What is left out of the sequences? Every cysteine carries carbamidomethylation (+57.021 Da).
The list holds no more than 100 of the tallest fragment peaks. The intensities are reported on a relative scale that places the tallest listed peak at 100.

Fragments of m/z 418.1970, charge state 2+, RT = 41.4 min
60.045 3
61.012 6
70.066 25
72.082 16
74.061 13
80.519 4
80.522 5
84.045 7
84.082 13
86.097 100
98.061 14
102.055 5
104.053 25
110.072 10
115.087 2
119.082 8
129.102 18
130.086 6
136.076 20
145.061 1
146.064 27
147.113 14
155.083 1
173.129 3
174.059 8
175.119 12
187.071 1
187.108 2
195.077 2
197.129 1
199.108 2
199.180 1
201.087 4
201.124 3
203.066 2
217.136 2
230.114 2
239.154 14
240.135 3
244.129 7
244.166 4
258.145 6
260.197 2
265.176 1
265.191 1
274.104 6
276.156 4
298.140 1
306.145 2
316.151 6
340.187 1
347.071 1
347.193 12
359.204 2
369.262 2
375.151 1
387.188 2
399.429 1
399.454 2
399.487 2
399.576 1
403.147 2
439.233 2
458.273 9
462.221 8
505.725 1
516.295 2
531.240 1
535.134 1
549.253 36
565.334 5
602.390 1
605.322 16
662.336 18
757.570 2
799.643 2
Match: [Acetyl]-MLSDAEK, secure
Modified residues: acetylation on the N-terminus
Chemical formula: C34H58N8O14S
Calculated mass: 834.3793 Da
Explained intensity: 59%
Bonds covered: 6 of 6
Protein's organism: Schistosoma mansoni
Observed mass: 834.379 Da
Stretches of unproven order: none
What each peak is: {"86.097": "imm L/I", "549.253": "y5+", "146.064": "a1+", "104.053": "imm M", "662.336": "y6+", "129.102": "y1-H2O+", "147.113": "y1+", "84.082": "imm K-NH3", "347.193": "y3+", "174.059": "b1+", "462.221": "y4+", "84.045": "imm E-H2O", "130.086": "y1-NH3+", "258.145": "y2-H2O+", "274.104": "int. SDA", "316.151": "int. LSD", "102.055": "imm E", "276.156": "y2+", "201.087": "int. AE", "201.124": "int. LS", "60.045": "imm S", "173.129": "int. LS-CO", "403.147": "int. SDAE", "387.188": "int. LSDA", "203.066": "int. SD", "531.240": "y5-H2O+", "298.140": "int. LSD-H2O", "187.071": "int. DA"}

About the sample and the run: The material is from Schistosoma mansoni. Enzyme used for proteolysis: trypsin.